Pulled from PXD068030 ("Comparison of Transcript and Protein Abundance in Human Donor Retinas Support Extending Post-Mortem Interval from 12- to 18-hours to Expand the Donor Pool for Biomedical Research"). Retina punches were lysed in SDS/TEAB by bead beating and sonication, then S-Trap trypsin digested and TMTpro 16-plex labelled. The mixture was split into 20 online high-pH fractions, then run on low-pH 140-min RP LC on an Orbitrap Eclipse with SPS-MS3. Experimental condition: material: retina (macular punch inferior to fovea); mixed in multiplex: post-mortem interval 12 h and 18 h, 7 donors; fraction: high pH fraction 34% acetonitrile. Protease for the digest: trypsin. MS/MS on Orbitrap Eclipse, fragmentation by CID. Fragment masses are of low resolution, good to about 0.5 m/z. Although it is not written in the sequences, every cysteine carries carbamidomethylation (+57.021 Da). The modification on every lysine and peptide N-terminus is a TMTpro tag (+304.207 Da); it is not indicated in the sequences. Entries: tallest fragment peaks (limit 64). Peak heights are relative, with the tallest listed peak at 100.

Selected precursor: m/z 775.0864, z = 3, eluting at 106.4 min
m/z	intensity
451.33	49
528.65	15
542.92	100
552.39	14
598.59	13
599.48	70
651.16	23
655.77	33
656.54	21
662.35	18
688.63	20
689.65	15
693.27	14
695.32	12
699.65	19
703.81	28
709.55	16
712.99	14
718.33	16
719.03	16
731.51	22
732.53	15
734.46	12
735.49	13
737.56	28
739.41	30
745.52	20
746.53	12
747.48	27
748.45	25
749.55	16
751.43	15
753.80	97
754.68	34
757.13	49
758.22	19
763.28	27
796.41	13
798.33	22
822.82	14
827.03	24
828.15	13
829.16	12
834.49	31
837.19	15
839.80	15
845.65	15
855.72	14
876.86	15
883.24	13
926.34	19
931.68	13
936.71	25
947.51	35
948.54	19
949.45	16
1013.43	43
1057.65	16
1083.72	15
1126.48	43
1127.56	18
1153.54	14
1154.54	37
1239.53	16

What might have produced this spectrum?
IWTELHILSQFM(ox)DTLR
Conf.: confident
Also possible: n/a

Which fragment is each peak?
ion	m/z
b6++	542.92
b7++	599.48
y5+	651.16
b8++	655.77
b9++	699.65
y12++	745.52
y6+	798.33
b4+	834.49
b11++	837.19
y7+	926.34
b5+	947.51
b5+ iso1	948.54
y8+	1013.43
y9+	1126.48
y9+ iso1	1127.56
y10+	1239.53

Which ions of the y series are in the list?
y5, y6, y7, y8, y9, y10 and y12.